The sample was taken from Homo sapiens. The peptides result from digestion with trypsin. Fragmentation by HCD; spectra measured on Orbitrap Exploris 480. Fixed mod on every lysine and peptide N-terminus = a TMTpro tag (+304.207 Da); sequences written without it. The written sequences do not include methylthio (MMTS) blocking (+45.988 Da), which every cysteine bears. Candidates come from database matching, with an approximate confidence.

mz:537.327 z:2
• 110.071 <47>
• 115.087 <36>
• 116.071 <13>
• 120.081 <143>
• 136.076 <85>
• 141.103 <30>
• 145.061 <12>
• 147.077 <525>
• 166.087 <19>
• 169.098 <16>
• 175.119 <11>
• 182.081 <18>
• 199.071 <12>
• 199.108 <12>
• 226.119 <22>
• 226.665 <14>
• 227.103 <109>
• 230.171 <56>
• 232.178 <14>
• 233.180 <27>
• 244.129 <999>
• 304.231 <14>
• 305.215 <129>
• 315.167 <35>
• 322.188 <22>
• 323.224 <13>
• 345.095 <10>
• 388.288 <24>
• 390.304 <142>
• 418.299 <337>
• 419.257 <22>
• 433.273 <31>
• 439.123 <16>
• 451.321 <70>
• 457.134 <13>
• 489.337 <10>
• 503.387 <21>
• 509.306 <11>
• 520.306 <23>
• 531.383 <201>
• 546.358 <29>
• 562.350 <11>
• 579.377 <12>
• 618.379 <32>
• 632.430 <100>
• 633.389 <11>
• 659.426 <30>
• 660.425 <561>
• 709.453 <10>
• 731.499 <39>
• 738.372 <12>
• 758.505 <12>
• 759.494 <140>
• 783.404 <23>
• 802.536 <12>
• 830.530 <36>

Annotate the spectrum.
int AP-CO = 141.103 | y1 = 147.077 | int AP = 169.098 | y2-H2O = 226.119 | y2-NH3 = 227.103 | y2 = 244.129 | cleaved tag = 305.215 | y3 = 315.167 | a1 = 390.304 | b1 = 418.299 | a2 = 503.387 | b2 = 531.383 | a3 = 632.430 | b3 = 660.425 | a4 = 731.499 | b4 = 759.494 | a5 = 802.536 | b5 = 830.530

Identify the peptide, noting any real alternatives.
{"IIEVAPQ": 0.95}

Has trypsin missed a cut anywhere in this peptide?
Missed sites: 0.